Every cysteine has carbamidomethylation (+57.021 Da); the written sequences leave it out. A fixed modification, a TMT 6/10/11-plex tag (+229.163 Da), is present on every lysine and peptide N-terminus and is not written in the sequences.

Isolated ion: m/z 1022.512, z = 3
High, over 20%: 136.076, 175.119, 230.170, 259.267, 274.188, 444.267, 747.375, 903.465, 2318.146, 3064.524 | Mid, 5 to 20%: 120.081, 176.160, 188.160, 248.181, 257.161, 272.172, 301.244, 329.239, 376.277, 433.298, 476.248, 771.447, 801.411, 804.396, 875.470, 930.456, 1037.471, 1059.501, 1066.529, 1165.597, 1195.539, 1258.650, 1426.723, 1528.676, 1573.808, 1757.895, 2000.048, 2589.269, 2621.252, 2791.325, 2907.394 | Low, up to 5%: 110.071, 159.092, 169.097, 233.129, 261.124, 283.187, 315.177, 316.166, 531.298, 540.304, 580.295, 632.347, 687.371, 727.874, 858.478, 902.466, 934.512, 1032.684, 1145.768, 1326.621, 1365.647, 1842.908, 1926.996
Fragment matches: no ion series assigned
Ranking: no confident match
Precursor neutral mass: 3064.514 Da

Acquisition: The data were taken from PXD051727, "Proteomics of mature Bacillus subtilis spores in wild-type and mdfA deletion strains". Source species: Bacillus subtilis PY79. Recorded for this sample: strain: PY79; material: mature spores; extract: high pH reversed-phase peptide fraction; fraction: 4. Proteins were proteolysed with trypsin. Note that the instrument was Orbitrap Fusion.